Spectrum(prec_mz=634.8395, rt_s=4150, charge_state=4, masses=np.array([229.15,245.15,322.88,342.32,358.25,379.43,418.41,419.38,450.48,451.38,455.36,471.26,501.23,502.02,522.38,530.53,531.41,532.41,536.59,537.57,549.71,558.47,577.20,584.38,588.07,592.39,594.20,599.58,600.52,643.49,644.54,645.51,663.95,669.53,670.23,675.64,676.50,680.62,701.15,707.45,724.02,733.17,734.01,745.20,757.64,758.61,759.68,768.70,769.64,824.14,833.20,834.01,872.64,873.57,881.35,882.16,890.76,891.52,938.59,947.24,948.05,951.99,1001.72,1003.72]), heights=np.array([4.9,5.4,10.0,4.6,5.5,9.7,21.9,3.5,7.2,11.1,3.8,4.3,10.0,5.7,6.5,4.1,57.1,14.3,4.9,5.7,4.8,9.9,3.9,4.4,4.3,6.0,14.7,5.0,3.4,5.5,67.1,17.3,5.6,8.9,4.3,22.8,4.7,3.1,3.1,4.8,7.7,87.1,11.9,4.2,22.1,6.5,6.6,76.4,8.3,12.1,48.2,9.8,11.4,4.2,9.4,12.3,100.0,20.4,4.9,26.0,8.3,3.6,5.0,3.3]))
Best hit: [iTRAQ8plex]-IIILDEADSM[Oxidation]TDGAQQALRR
Chance of being right: 0.99
Other possibilities: none close
PTMs: an iTRAQ 8-plex tag on the N-terminus and oxidation on M10
Formula: C99[13C]7H182N31[15N]O37S
Calculated monoisotopic mass: 2535.3270 Da
Precursor mass error: +0.8 ppm
Matched intensity: 72%
Bonds covered: 10 of 19
Measured neutral mass: 2535.329 Da
Matched peaks:
| m/z | ion |
|---|---|
| 890.76 | y16++ |
| 733.17 | y13++ |
| 768.70 | y14++ |
| 644.54 | b3 |
| 531.41 | b2 |
| 833.20 | y15++ |
| 947.24 | y17++ |
| 675.64 | y12++ |
| 757.64 | b4 |
| 418.41 | b1 |
| 645.51 | b3 iso1 |
| 594.20 | y16+++ |
| 532.41 | b2 iso1 |
| 824.14 | y15-H2O++ |
| 872.64 | b5 |
| 558.47 | y10++ |
| 379.43 | b4++ |
| 669.53 | y18+++ |
| 758.61 | b4 iso1 |
| 643.49 | y5 |
| 1001.72 | b6 |
| 873.57 | b5 iso1 |
| 419.38 | b1 iso1 |
| 1003.72 | y18++ |

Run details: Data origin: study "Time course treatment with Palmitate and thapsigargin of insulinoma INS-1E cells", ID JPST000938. Source species: Rattus rattus. Protease: trypsin. Mass spectrometer LTQ Orbitrap Velos, fragmentation CID. Fragment tolerance: 0.5 m/z.